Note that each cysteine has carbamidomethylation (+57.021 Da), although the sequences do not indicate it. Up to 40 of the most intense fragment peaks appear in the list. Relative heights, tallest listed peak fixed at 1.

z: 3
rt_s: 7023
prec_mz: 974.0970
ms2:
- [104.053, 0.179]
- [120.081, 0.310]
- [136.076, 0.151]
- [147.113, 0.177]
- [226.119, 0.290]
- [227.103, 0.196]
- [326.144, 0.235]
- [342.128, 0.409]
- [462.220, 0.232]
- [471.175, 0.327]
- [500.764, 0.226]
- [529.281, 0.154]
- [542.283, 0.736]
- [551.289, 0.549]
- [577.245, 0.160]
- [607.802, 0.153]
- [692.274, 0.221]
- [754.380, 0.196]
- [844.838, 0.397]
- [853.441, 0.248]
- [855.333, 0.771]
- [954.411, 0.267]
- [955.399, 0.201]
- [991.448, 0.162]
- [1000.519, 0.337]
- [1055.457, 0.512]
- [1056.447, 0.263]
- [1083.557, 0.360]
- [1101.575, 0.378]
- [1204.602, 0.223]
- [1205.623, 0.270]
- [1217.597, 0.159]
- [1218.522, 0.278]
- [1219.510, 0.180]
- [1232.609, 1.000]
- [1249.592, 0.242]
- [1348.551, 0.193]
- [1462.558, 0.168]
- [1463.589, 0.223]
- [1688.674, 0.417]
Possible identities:
1. PQVTRGDVFTMPEDEYTVYDDGEEK | 99%
Formula: C126H186N30O48S
Theoretical neutral mass: 2919.2756 Da
Precursor mass error: -2.2 ppm
Explained intensity: 79%
Cleavages seen: 15 of 24
Protein match: Vitronectin (VTN, P04004)
Protein positions: 60-84
Organism: Homo sapiens
Neutral mass: 2919.269 Da
Annotation:
y(1)	147.113
y(4)	462.220
y(5)	577.245
y(6)	692.274
y(7)	855.333
y(8)	954.411
y(9)	1055.457
y(10)	1218.522
y(12)	1462.558
y(14)	1688.674
y(14)^2	844.838
b(2)	226.119
b(7)	754.380
b(8)	853.441
b(9)	1000.519
b(9)^2	500.764
b(10)	1101.575
b(10)^2	551.289
b(11)	1232.609
b(10)-H2O	1083.557
b(10)-H2O^2	542.283
b(11)-H2O^2	607.802
int. PE	227.103
int. PED	342.128
int. PEDE	471.175
Imm-M	104.053
Imm-F	120.081
Imm-Y	136.076

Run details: Species of origin: Homo sapiens. Experimental condition: method: Q Exactive, LC-MS/MS. Cleaved with trypsin. Fragmentation method: HCD.